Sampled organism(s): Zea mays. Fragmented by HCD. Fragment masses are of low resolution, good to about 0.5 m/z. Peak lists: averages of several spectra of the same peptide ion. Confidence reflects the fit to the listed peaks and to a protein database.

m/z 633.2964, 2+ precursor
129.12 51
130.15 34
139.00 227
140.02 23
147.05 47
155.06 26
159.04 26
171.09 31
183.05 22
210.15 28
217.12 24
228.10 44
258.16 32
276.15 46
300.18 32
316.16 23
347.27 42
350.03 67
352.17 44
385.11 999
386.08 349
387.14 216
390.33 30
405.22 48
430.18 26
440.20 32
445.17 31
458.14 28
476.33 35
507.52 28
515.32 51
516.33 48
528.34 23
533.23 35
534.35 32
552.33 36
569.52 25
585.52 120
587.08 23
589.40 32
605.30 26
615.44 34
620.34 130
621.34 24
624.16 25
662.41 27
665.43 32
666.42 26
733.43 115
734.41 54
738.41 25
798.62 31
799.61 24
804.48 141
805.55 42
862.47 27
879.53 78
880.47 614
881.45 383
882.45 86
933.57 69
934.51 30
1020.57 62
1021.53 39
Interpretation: GSTSEALSQEEK
Conf.: 0.99
Modified residues: none
Elemental formula: C50H84N14O24
Monoisotopic mass: 1264.5783 Da
Bonds covered: 6 of 11
Residues the ladder does not order: G1-T3, A6-L7, S8-Q9, E11-K12
Marked peaks: 276.15 y2+ +EK, 405.22 y3+ +E, 620.34 y5+ +SQ, 804.48 y7+ +AL, 933.57 y8+ +E, 1020.57 y9+ +S, 129.12 y1-H2O+, 258.16 y2-H2O+, 228.10 b3-H2O+, 733.43 y6+ or b8+, 621.34 y5+ iso1, 805.55 y7+ iso1, 934.51 y8+ iso1, 1021.53 y9+ iso1